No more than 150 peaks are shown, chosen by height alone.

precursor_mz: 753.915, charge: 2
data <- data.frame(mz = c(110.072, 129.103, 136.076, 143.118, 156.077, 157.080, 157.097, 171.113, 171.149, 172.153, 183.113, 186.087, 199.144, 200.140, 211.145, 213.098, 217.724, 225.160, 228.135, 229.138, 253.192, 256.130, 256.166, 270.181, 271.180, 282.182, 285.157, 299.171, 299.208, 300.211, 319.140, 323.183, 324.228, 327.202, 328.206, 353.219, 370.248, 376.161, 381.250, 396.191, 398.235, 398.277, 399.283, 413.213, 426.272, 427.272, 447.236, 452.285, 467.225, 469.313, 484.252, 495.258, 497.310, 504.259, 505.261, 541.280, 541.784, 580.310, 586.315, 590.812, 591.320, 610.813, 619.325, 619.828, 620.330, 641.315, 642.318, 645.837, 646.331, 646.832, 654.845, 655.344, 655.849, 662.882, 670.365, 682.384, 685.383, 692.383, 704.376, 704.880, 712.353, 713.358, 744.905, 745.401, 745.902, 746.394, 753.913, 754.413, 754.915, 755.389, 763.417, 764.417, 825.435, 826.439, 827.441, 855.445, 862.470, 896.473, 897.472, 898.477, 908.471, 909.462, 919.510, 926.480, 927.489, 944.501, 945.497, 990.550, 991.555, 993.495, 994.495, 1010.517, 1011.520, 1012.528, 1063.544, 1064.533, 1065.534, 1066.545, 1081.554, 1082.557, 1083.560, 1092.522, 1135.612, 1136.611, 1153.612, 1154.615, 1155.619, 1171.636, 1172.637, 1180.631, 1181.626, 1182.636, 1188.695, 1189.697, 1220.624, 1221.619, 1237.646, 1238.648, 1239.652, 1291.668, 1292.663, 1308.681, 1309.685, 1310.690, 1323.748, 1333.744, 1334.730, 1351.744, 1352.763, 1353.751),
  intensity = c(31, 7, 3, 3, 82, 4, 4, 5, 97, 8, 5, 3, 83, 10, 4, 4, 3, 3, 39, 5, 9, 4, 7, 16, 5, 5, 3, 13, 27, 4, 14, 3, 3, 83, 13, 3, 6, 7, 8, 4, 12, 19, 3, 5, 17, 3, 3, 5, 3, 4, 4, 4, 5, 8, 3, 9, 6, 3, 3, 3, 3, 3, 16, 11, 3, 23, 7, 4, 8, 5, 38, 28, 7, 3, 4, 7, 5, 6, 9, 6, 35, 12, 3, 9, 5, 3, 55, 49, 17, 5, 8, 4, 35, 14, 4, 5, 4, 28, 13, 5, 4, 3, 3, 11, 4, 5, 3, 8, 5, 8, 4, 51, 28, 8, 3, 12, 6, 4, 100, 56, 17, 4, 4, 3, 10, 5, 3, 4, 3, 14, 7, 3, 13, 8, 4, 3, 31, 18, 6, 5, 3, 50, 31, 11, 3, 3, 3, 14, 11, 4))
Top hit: VVAGVANALAH[+57.0215]KYH - 60% or VVAGVANALAHK[+57.0215]YH - 15%
These differ only in where the modification sits.
Observed mass: 1505.815 Da
Peaks accounted for (best match):
156.077	y1
319.140	y2
447.236	y3
641.315	y4
712.353	y5
825.435	y6
896.473	y7
1010.517	y8
1081.554	y9
541.280	y9++
1180.631	y10
590.812	y10++
1237.646	y11
619.325	y11++
1308.681	y12
654.845	y12++
704.376	y13++
199.144	b2
270.181	b3
327.202	b4
426.272	b5
497.310	b6
682.384	b8
1188.695	b12
1351.744	b13
993.495	y8-NH3
1064.533	y9-NH3
1220.624	y11-NH3
610.813	y11-NH3++
646.331	y12-NH3++
1333.744	b13-H2O
1334.730	b13-NH3
171.149	a2
299.208	a4
398.277	a5
469.313	a6
1323.748	a13
744.905	precursor-H2O++
745.401	precursor-NH3++
753.913	precursor++
129.103	int(GV-CO)
143.118	int(VA-CO)
157.097	int(GV)
171.113	int(VA)
186.087	int(AN)
228.135	int(VAG)
256.166	int(ALA)
285.157	int(VAN)
299.171	int(NAL)
323.183	int(H[+57.0215]K)
110.072	immonium H
136.076	immonium Y
157.080	y1 iso1
172.153	a2 iso1
229.138	int(VAG) iso1
300.211	a4 iso1
328.206	b4 iso1
399.283	a5 iso1
427.272	b5 iso1
541.784	y9++ iso1
619.828	y11++ iso1
620.330	y11++ iso2
642.318	y4 iso1
646.832	y12-NH3++ iso1
655.344	y12++ iso1
655.849	y12++ iso2
704.880	y13++ iso1
713.358	y5 iso1
745.902	precursor-NH3++ iso1
754.413	precursor++ iso1
754.915	precursor++ iso2
826.439	y6 iso1
827.441	y6 iso2
897.472	y7 iso1
898.477	y7 iso2
994.495	y8-NH3 iso1
1011.520	y8 iso1
1012.528	y8 iso2
1065.534	y9-NH3 iso1
1066.545	y9-NH3 iso2
1082.557	y9 iso1
1083.560	y9 iso2
1181.626	y10 iso1
1182.636	y10 iso2
1189.697	b12 iso1
1221.619	y11-NH3 iso1
1238.648	y11 iso1
1239.652	y11 iso2
1309.685	y12 iso1
1310.690	y12 iso2

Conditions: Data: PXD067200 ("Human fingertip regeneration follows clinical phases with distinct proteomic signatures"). Species sampled: Homo sapiens. Cleaved with trypsin. Instrument = Q Exactive HF.